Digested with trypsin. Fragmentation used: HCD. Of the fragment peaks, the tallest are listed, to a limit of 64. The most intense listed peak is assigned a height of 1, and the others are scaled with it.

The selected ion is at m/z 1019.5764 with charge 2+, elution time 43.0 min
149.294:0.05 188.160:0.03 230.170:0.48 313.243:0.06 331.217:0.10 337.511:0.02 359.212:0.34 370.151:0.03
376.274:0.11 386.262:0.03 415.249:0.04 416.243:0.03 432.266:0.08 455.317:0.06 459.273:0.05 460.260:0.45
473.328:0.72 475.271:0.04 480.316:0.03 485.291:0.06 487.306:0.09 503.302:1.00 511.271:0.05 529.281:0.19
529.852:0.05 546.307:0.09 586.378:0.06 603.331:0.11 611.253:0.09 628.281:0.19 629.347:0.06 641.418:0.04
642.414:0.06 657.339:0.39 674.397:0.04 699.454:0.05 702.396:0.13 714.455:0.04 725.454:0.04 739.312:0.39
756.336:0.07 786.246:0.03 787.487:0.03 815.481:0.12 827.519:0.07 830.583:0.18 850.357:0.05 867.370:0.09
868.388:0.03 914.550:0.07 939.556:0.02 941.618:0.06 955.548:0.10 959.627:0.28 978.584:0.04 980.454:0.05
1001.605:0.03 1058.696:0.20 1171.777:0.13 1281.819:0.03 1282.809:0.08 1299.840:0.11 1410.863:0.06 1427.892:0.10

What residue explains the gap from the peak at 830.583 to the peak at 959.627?
It works out to 129.044, which fits glutamate (E) (residue mass 129.043).

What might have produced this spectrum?
[TMT6plex]-ETC[Trioxidation]QQLVEK[TMT6plex]PK[TMT6plex] (0.90)

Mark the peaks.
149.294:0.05[?] 188.160:0.03[?] 230.170:0.48[intact tag] 313.243:0.06[?] 331.217:0.10[a1] 337.511:0.02[?] 359.212:0.34[b1] 370.151:0.03[?]
376.274:0.11[y1] 386.262:0.03[?] 415.249:0.04[?] 416.243:0.03[?] 432.266:0.08[a2] 455.317:0.06[y2-H2O] 459.273:0.05[?] 460.260:0.45[b2]
473.328:0.72[y2] 475.271:0.04[?] 480.316:0.03[?] 485.291:0.06[?] 487.306:0.09[internal EK[TMT6plex]] 503.302:1.00[?] 511.271:0.05[?] 529.281:0.19[?]
529.852:0.05[y5^2+] 546.307:0.09[?] 586.378:0.06[internal VEK[TMT6plex]] 603.331:0.11[?] 611.253:0.09[b3] 628.281:0.19[?] 629.347:0.06[?] 641.418:0.04[y7-H2O^2+]
642.414:0.06[?] 657.339:0.39[?] 674.397:0.04[?] 699.454:0.05[?] 702.396:0.13[?] 714.455:0.04[y8^2+] 725.454:0.04[?] 739.312:0.39[b4]
756.336:0.07[?] 786.246:0.03[?] 787.487:0.03[?] 815.481:0.12[?] 827.519:0.07[?] 830.583:0.18[y3] 850.357:0.05[?] 867.370:0.09[b5]
868.388:0.03[?] 914.550:0.07[?] 939.556:0.02[?] 941.618:0.06[y4-H2O] 955.548:0.10[?] 959.627:0.28[y4] 978.584:0.04[?] 980.454:0.05[b6]
1001.605:0.03[?] 1058.696:0.20[y5] 1171.777:0.13[y6] 1281.819:0.03[y7-H2O] 1282.809:0.08[y7-NH3] 1299.840:0.11[y7] 1410.863:0.06[y8-NH3] 1427.892:0.10[y8]

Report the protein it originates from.
Zinc finger CCCH domain-containing protein 13 (Zc3h13, E9Q784, Mus musculus), residues 1608 to 1618.

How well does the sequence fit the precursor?
The calculated m/z is 1019.5765, so the error is -0.1 ppm.

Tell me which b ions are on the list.
b1, b2, b3, b4, b5 and b6.